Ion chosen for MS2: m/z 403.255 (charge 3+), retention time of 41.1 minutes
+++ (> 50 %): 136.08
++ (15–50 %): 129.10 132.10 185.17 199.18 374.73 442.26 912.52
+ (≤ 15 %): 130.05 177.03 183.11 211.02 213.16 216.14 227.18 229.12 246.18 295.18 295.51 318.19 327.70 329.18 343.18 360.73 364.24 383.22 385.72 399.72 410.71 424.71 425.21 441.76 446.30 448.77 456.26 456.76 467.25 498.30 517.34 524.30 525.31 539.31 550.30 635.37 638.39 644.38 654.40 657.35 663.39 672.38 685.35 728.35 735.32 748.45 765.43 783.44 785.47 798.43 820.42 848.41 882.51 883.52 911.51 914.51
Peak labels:
246.18  y(2)+
446.30  y(4)+
517.34  y(5)+
654.40  y(6)+
327.70  y(6)++
783.44  y(7)+
882.51  y(8)+
441.76  y(8)++
498.30  y(9)++
213.16  b(2)+
765.43  y(7)-H2O+
383.22  y(7)-H2O++
185.17  a(2)+
Assignment: VLLVEHALSKV, probability 99%
Elemental formula: C56H98N14O15; Monoisotopic mass: 1206.7336 Da; From protein: Staphylococcal nuclease domain-containing protein 1 (SND1, Q7KZF4); Taxon: Homo sapiens; Observed mass: 1206.743 Da

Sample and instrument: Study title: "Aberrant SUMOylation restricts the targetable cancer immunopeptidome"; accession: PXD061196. Organism of origin: Homo sapiens. Digestion: none; peptides measured without protease treatment. How were the spectra acquired? On Q Exactive, using HCD.